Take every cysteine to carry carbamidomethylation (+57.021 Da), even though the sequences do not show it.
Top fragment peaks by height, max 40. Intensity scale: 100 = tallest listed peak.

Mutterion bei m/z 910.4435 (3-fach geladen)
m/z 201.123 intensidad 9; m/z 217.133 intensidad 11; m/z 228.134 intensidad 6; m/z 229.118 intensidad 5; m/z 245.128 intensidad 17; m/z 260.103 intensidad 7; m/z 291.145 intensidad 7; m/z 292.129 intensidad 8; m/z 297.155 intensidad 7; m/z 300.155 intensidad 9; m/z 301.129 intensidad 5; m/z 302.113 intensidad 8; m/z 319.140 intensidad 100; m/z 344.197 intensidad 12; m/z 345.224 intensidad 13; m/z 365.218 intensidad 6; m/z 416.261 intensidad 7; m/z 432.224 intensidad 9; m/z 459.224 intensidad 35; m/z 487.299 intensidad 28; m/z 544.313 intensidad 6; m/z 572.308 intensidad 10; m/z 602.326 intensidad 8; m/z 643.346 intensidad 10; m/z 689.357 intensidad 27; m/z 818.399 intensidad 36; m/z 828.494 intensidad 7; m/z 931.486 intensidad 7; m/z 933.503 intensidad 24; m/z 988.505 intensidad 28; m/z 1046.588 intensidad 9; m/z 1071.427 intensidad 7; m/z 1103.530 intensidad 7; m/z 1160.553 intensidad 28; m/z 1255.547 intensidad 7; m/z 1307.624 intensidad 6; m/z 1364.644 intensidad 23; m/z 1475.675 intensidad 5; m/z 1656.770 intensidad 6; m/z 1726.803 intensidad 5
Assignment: NGFIPFVDIAYQGFGDGLESDAAGLR (confident)
Calculated monoisotopic mass: 2728.3133 Da | Precursor error: -1.7 ppm | Backbone bonds with an ion: 15 of 25 | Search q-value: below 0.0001 | Observed mass: 2728.309 Da | Stretches of unproven order: N1-F3, P5-I9, A10-Q12, G24-R26
Fragment assignments: {"int DI-CO": 201.12, "int PF-CO": 217.13, "int DI": 229.12, "int PF": 245.13, "a3": 291.15, "int YQ": 292.13, "int DIA": 300.16, "b3-H2O": 301.13, "b3-NH3": 302.11, "b3": 319.14, "int PFV": 344.20, "y3": 345.22, "y4": 416.26, "b4": 432.22, "int PFVD": 459.22, "y5": 487.30, "int PFVDI": 572.31, "y6": 602.33, "int PFVDIA": 643.35, "y7": 689.36, "y8": 818.40, "y9": 931.49, "y10": 988.51, "y11": 1103.53, "y12": 1160.55, "y13": 1307.62, "y14": 1364.64, "y15-NH3": 1475.68, "y17": 1726.80}

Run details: The biological material was derived from Aliivibrio salmonicida LFI1238. Recorded for this sample: strain: LFI1238; medium: minimal medium with 1% beta-chitin as sole carbon source; time: mid-exponential phase. For digestion, trypsin was used. Peptides were fragmented with HCD and the spectra were recorded on Q Exactive.